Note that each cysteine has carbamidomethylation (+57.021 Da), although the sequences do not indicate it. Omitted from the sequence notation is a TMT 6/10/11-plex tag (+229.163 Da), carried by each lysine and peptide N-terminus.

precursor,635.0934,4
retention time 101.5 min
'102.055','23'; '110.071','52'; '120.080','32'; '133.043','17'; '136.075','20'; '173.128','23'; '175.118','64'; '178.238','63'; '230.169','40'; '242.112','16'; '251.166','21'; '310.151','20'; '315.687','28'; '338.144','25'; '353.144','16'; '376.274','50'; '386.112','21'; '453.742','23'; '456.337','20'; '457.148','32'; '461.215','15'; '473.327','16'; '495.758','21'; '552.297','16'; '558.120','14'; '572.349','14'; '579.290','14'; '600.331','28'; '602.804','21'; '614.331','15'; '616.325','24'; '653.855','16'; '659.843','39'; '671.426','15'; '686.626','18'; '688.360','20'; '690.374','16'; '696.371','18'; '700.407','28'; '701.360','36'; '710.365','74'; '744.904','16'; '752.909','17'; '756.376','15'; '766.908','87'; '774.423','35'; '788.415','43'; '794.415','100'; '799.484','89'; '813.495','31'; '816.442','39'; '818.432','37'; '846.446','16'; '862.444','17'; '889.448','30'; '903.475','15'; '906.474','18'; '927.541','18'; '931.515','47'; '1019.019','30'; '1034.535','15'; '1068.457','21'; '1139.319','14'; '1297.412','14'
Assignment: TSSAREELQSTLVFEEIGRR (prob. 99%)
Molecular formula: C105[13C]4H182N31[15N]O37
Monoisotopic mass: 2536.3448 Da
Matched intensity: 41%
Protein match: Hydroxysteroid 17-beta dehydrogenase 4 (HSD17B4, A0ABI7YI61)
Protein's organism: Felis catus
Order not shown by the fragments: T1-R5, F14-E15, I17-R19
Peak annotations: {"102.055": "Imm-E", "120.080": "Imm-F", "175.118": "y1", "230.169": "whole tag", "251.166": "y4^2", "315.687": "y5^2", "453.742": "y7^2", "495.758": "b7^2", "552.297": "b8^2", "616.325": "b9^2", "653.855": "y11^2", "659.843": "b10^2", "701.360": "b11-18^2", "710.365": "b11^2", "766.908": "b12^2", "774.423": "y13^2", "788.415": "b19^3", "816.442": "b13^2", "889.448": "y7-17", "903.475": "y15^2", "906.474": "y7", "1019.019": "b16^2"}

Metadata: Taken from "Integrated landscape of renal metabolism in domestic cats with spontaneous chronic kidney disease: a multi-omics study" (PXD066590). Sample: Felis catus. Protein cleavage by trypsin. Instrument for these spectra: Orbitrap Fusion Lumos.